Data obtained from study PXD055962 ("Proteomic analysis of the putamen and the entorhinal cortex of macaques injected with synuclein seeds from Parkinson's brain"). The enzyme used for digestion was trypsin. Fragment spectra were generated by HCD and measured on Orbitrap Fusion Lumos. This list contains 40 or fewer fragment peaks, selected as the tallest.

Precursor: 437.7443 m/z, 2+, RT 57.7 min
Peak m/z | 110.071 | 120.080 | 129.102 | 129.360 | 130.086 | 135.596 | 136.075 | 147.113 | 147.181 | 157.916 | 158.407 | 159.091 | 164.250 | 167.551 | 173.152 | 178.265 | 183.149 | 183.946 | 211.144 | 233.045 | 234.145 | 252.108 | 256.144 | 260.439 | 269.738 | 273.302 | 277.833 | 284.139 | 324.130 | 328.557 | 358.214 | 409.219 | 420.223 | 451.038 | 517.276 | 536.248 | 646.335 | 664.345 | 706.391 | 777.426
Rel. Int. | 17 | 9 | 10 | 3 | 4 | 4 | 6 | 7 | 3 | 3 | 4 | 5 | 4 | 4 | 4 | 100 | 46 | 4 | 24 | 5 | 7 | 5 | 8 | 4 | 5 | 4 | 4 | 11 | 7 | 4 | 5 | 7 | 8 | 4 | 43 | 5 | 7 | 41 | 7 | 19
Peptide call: PLFPWSK
Chance of being right: 99%
Runners-up: none in contention
Molecular formula: C45H63N9O9
From protein: Serine/threonine-protein kinase 32C (STK32C, A0A096NSV8)
Protein positions: 57-63
Order taken from the database: none
Peak annotations:
147.113,y1 +K
234.145,y2 +S
420.223,y3 +W
517.276,y4 +P
664.345,y5 +F
777.426,y6 +L
211.144,b2 +PL
358.214,b3 +F
129.102,y1-H2O
130.086,y1-NH3
646.335,y5-H2O
183.149,a2
256.144,int PW-CO
284.139,int PW
120.080,imm. F
159.091,imm. W